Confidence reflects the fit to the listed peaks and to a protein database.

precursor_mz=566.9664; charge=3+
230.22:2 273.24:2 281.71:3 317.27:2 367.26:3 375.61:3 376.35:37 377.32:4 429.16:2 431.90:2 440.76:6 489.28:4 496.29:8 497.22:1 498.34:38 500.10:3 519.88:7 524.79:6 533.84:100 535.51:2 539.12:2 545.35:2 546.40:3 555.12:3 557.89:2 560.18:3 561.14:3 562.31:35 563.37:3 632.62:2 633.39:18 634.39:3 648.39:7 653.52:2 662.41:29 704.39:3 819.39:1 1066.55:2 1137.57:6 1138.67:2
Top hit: (tmt)-HEAPTDDAAWK(tmt)
Probability: 0.99
Formula: C70[13C]8H117N17[15N]2O23
Calculated monoisotopic mass: 1697.8779 Da
Mass error: -0.3 ppm
Backbone bonds with an ion: 7 of 10
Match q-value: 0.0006
From protein: X-ray repair cross-complementing protein 5 (PAPYR_2269, A0ABQ8UV38)
Observed mass: 1697.877 Da
Order taken from the database: A3-D6
Assignments: y2^2 = 281.71 | b1 = 367.26 | y1 = 376.35 | y1+i = 377.32 | b6^2 = 440.76 | b7-H2O^2 = 489.28 | b2 = 496.29 | b2+i = 497.22 | b7^2 = 498.34 | b8-H2O^2 = 524.79 | b8^2 = 533.84 | y2 = 562.31 | y2+i = 563.37 | y3 = 633.39 | y3+i = 634.39 | b10^2 = 662.41 | y4 = 704.39 | y5 = 819.39 | b8 = 1066.55 | b9 = 1137.57 | b9+i = 1138.67

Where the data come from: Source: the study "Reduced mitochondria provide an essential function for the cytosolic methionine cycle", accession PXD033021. The material is from Paratrimastix pyriformis. Sample conditions: material: cells; tmt channels: differential centrifugation subcellular fractions (LOPIT). The protein sample was treated with trypsin for digestion. Run on Orbitrap Fusion, fragmented with CID. Fragment m/z values are accurate only to about 0.5.